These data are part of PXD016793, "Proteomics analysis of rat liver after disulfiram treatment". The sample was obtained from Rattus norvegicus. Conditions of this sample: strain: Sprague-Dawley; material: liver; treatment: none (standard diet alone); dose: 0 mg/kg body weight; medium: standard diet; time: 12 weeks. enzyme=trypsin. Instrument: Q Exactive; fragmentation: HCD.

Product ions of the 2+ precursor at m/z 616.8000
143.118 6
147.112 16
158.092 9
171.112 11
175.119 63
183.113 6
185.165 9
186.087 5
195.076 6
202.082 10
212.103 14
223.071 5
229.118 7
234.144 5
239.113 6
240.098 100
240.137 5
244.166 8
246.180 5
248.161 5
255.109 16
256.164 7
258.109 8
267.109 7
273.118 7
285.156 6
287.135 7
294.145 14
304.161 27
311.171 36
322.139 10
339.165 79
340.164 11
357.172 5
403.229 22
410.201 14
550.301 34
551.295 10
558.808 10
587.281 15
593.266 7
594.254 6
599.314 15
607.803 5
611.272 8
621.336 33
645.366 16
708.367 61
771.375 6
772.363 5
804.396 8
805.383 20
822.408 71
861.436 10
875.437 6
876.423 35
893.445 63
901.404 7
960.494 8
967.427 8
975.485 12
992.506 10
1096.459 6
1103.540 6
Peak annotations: -
Peptide: not identified
Measured neutral mass: 1231.585 Da